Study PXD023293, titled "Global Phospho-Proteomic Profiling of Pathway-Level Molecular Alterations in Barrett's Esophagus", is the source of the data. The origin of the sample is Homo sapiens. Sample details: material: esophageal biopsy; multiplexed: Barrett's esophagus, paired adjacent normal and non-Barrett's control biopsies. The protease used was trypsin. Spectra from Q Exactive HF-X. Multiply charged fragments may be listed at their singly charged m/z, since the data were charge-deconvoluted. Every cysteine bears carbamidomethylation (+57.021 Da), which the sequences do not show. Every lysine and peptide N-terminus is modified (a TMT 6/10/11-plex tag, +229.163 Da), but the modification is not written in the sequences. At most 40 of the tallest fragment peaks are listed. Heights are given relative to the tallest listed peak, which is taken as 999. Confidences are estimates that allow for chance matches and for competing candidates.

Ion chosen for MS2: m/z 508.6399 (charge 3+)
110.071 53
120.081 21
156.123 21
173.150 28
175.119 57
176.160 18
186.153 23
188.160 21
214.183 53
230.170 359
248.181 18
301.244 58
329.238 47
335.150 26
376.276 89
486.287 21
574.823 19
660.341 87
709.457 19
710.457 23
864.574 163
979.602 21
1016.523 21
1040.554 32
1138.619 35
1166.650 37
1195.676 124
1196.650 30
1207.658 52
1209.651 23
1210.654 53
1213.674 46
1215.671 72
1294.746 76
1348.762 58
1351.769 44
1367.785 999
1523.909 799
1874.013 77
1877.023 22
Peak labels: 376.276: y1; 864.574: y3; 979.602: y4; 1195.676: y6; 329.238: b1; 660.341: b4; 574.823: b6(2+); 301.244: a1; 1523.909: precursor; 230.170: intact tag
Candidate: VSEDMKK [95%]
Modifications: only the fixed ones; Chemical formula: C58[13C]12H121N12[15N]3O19S; Error: -1.2 ppm; Share of listed intensity explained: 46%; Cleavages seen: 4 of 6; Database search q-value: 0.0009